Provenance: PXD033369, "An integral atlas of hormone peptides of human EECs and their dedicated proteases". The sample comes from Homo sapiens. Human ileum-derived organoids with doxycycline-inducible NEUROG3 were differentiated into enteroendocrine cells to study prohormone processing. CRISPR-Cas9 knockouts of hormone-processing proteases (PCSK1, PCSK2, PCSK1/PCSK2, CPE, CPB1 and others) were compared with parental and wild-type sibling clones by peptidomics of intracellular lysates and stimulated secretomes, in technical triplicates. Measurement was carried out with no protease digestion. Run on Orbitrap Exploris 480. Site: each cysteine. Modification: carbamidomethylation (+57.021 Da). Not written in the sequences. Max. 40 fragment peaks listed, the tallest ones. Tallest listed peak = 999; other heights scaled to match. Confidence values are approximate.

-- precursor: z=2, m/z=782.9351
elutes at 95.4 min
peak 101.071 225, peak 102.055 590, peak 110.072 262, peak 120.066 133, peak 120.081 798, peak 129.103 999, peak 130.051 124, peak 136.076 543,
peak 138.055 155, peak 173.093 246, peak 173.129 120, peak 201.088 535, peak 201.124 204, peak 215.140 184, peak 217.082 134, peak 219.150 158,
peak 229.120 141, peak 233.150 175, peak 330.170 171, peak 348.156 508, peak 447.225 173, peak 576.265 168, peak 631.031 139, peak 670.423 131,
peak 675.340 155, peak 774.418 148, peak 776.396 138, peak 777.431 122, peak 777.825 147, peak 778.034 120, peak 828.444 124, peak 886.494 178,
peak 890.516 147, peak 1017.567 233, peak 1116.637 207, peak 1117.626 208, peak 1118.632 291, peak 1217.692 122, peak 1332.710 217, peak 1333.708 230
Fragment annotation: 120.07 is y_1, 233.15 is y_2, 890.52 is y_8, 1118.63 is y_10, 201.09 is b_2, 348.16 is b_3, 447.23 is b_4, 576.27 is b_5, 675.34 is b_6, 1017.57 is b_9, 1116.64 is b_10, 1217.69 is b_11, 1332.71 is b_12, 102.06 is y_1-H2O, 215.14 is y_2-H2O, 330.17 is y_3-H2O, 173.09 is a_2, 774.42 is parent-NH3++, 173.13 is int. VT-CO, 201.12 is int. VT, 217.08 is int. TD, 229.12 is int. VE, 120.08 is F immonium, 1333.71 is b_12 M+1
Putative IDs:
- AEFVEVTKLVTDLT (90%)
Modified residues: none
Calculated mass: 1563.8396 Da
Precursor error: +10.3 ppm
Share of listed intensity explained: 62%
Bonds covered: 10 of 13
From protein: Albumin (ALB, P02769)
Protein's organism: Bos taurus
Order not fixed by the main ion series: A1-E2, T7-L9